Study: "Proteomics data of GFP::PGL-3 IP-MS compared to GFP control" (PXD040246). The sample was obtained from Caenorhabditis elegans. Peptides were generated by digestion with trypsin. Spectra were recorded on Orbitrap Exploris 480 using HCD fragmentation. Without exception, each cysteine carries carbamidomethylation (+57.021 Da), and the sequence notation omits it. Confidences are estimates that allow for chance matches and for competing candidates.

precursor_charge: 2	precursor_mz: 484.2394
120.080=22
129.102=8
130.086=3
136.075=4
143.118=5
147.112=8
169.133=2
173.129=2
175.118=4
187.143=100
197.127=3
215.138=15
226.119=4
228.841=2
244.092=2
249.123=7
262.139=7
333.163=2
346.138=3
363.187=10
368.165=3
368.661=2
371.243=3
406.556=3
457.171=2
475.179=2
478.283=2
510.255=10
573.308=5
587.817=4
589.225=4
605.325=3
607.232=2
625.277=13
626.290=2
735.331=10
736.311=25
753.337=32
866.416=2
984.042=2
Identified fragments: 120.080 is Imm-F, 129.102 is y1-H2O+, 130.086 is y1-NH3+, 147.112 is y1+, 187.143 is a2+, 197.127 is b2-H2O+, 215.138 is b2+, 244.092 is QD internal, 249.123 is FT internal, 262.139 is y2+, 363.187 is y3+, 368.165 is y6-H2O++, 368.661 is y6-NH3++, 510.255 is y4+, 625.277 is y5+, 735.331 is y6-H2O+, 736.311 is y6-NH3+, 753.337 is y6+, 866.416 is y7+
Putative IDs:
  TIQDFTDK, confident
Formula: C42H66N10O16
Monoisotopic mass: 966.4658 Da
Cleavages seen: 7 of 7
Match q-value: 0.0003
Protein match: HoloCentric chromosome binding Protein (hcp-1, O76447)
Protein positions: 1029-1036
Precursor neutral mass: 966.464 Da
Residues the ladder does not order: none